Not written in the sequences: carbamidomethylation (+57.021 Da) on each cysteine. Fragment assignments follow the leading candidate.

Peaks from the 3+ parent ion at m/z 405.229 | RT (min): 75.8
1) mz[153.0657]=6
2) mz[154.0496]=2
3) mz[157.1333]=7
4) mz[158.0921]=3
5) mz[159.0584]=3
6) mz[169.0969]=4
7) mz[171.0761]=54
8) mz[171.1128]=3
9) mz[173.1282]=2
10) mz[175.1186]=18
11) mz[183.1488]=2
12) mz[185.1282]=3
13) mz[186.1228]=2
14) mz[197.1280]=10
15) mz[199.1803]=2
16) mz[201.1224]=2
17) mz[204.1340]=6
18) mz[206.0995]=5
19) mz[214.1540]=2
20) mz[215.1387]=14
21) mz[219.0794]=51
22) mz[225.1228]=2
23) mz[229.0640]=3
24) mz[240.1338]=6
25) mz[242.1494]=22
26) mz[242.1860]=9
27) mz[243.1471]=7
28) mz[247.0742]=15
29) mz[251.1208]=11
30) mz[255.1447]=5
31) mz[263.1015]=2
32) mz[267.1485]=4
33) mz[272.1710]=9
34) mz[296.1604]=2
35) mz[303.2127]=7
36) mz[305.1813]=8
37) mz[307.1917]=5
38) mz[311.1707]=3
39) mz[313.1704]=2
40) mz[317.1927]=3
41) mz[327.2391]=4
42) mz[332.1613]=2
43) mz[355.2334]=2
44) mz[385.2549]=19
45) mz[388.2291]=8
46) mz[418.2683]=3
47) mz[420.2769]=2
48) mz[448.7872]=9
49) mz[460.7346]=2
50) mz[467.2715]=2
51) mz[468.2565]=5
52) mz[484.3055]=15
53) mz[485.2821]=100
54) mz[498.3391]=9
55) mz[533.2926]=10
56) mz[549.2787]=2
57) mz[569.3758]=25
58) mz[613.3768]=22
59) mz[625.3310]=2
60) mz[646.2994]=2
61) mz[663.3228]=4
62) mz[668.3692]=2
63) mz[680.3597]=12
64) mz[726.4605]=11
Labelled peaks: y1-17 (158.0921), int. PA (169.0969), int. GL (171.1128), y1 (175.1186), a2 (219.0794), b2-18 (229.0640), int. PAA (240.1338), int. AGL (242.1494), int. LK (242.1860), y5^2+ (243.1471), b2 (247.0742), y6^2+ (307.1917), int. PAAA (311.1707), y3 (317.1927), int. AGLL (355.2334), y4 (388.2291), y8^2+ (420.2769), y9^2+ (448.7872), y5-17 (468.2565), y10^2+ (484.3055), y5 (485.2821), y6 (613.3768), y7 (726.4605)
Possible peptides:
#1 DMAGLLKPAAAR (0.99)
Mods: none | Chemical formula: C52H92N16O15S | Monoisotopic mass: 1212.6649 Da | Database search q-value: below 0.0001 | Protein: Pyruvate carboxylase (pyc, Q5LU87) | Protein positions: 711-722 | Observed mass: 1212.665 Da | Order not fixed by the main ion series: D1-M2
Another precursor seems to contribute: MFDLTGK, 2+, precursor 406.20. Ions: y2 (204.1340), y3 (305.1813), y4 (418.2683), y5 (533.2926), y6 (680.3597)

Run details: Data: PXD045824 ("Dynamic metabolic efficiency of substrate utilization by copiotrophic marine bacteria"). Species in the dataset: Alteromonas macleodii and Ruegeria pomeroyi DSS-3. Recorded for this sample: strain: DSS-3; material: cells; medium: acetate. Protease used: trypsin. Source instrument: Orbitrap Fusion.